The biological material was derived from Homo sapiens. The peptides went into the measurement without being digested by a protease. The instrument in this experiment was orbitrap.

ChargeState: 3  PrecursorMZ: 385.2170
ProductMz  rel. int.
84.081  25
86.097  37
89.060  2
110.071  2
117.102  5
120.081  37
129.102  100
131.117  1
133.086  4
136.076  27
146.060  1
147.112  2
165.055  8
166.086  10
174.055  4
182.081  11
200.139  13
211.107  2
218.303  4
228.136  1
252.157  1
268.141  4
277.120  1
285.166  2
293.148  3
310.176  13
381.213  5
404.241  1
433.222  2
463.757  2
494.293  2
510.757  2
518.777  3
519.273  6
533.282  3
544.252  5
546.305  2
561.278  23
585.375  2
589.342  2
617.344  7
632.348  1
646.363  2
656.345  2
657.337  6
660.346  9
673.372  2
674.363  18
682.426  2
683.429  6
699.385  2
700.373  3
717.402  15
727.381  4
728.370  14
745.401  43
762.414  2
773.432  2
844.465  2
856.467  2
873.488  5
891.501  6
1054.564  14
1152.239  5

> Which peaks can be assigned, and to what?
| m/z | ion |
|---|---|
| 84.081 | immonium K-NH3 |
| 86.097 | immonium L/I |
| 120.081 | immonium F |
| 136.076 | immonium Y |
| 182.081 | y1 |
| 200.139 | a2 |
| 211.107 | b2-NH3 |
| 228.136 | b2 |
| 293.148 | y2-NH3 |
| 310.176 | y2 |
| 381.213 | y3 |
| 433.222 | internal RFE |
| 463.757 | y7^2+ |
| 494.293 | y4 |
| 518.777 | y8-H2O^2+ |
| 519.273 | y8-NH3^2+ |
| 546.305 | internal RFEI |
| 561.278 | internal QRFE |
| 632.348 | a5 |
| 660.346 | b5 |
| 773.432 | b6 |
| 844.465 | b7 |
| 1054.564 | y8 |

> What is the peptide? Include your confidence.
  VQRFEIAKY (prob. 0.99)